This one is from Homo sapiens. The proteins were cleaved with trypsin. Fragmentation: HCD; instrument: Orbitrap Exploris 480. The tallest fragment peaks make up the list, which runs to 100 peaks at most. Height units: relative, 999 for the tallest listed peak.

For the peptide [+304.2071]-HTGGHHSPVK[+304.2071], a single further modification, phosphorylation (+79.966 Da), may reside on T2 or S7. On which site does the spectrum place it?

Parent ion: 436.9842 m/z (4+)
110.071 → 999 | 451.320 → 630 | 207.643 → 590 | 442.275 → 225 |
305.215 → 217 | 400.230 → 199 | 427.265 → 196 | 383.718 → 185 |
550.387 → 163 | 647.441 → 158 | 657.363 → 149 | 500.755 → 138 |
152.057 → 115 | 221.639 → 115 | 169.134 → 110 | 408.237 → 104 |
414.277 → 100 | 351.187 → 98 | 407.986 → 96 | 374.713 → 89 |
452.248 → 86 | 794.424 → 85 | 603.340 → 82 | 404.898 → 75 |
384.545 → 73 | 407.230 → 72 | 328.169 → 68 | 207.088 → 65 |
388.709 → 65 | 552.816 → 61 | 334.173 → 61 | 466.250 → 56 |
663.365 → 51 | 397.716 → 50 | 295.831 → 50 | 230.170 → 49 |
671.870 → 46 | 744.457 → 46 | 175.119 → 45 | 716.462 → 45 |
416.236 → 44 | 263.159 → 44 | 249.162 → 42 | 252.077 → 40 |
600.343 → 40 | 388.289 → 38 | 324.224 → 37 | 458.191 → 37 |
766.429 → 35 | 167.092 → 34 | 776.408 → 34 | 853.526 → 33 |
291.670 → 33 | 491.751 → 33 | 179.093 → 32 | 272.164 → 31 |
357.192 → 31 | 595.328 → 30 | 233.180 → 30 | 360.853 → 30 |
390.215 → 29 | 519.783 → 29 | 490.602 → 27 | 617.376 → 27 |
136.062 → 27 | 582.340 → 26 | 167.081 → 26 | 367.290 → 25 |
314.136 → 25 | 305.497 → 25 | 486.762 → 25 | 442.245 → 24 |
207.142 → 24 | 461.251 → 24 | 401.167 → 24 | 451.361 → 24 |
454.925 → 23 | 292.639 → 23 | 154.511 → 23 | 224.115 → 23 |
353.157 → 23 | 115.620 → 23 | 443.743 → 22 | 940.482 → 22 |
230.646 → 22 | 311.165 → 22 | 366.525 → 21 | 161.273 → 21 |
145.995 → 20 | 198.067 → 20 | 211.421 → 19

The site of modification is S7; the peptide is [+304.2071]-HTGGHHS[+79.9663]PVK[+304.2071]. The observation of b5^2+ at 397.716, b4 at 657.363 and b5 at 794.424 is consistent with S7 and inconsistent with T2.

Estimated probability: 99%
Assigned peaks: 110.071 Imm-H, 221.639 b1^2+, 263.159 b2-H2O^2+, 272.164 b2^2+, 291.670 b3-H2O^2+, 305.215 whole tag, 311.165 b6^3+, 324.224 y3^2+, 353.157 internal-TGGH, 388.709 b5-H2O^2+, 397.716 b5^2+, 414.277 a1, 427.265 y5-H3PO4^2+, 442.275 b1, 451.320 y1, 500.755 b7-H3PO4^2+, 550.387 y2, 552.816 y8-H3PO4^2+, 600.343 b3, 603.340 y9-H3PO4^2+, 647.441 y3, 657.363 b4, 716.462 y4-H3PO4, 766.429 a5, 776.408 b5-H2O, 794.424 b5, 853.526 y5-H3PO4